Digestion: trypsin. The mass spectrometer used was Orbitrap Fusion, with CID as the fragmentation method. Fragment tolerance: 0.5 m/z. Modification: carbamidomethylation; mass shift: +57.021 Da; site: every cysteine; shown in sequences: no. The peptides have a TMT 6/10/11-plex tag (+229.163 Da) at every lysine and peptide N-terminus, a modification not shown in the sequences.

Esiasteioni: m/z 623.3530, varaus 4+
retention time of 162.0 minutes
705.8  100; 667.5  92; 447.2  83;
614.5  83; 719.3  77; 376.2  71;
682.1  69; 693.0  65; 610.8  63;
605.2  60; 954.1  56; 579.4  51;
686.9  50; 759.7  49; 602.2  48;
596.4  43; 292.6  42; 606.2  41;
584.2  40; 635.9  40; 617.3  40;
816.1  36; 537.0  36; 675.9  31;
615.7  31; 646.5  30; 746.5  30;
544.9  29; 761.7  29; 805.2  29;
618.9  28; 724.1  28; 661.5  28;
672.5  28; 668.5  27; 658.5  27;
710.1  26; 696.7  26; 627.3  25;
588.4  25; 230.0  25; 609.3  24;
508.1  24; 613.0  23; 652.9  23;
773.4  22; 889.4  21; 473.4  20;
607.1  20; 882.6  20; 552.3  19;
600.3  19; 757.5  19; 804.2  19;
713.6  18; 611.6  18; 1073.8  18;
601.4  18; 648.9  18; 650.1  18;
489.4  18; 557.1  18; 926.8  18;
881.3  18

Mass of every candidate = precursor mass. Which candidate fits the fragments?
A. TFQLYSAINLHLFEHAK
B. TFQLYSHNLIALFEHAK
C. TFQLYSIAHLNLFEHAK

Selected: B, TFQLYSHNLIALFEHAK. The b and y ion matches total 18 for A, 24 for B and 18 for C.

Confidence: 99%
Fragment assignments: 376.2 y1+ | 447.2 y2+ | 584.2 y3+ | 292.6 y3++ | 579.4 y8++ | 635.9 y9++ | 693.0 y10++ | 761.7 y11++ | 508.1 y11+++ | 805.2 y12++ | 537.0 y12+++ | 719.3 b4+ | 882.6 b5+ | 610.8 b8++ | 667.5 b9++ | 724.1 b10++ | 759.7 b11++ | 816.1 b12++ | 889.4 b13++ | 954.1 b14++ | 682.1 b15+++ | 705.8 b16+++ | 588.4 b3-H2O+ | 658.5 b9-H2O++ | 618.9 parent-H2O++++